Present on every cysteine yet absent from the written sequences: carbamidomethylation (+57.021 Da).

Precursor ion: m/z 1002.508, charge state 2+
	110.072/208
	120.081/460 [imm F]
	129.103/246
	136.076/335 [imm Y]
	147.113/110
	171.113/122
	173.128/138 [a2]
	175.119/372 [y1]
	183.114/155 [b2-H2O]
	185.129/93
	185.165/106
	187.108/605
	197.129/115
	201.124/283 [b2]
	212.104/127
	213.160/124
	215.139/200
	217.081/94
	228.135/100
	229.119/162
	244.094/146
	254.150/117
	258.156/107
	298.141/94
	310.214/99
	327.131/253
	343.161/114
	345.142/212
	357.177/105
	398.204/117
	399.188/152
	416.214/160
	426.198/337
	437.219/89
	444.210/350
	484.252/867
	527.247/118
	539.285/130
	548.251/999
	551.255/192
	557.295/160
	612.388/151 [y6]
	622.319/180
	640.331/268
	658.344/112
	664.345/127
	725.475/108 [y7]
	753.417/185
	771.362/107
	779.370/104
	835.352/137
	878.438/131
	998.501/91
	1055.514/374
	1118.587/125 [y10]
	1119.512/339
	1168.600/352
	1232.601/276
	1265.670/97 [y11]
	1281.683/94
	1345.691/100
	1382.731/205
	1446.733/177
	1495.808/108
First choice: VTYGNGFFYDDLPVAGLR
Chance of being right: 0.70
Precursor neutral mass: 2003.001 Da

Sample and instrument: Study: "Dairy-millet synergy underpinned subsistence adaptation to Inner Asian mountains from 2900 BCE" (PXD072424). Experimental condition: organism: Homo sapiens; material: dental calculus; extract: EDTA demineralization, FASP tryptic digest. Digested with trypsin. Data were collected on Q Exactive HF.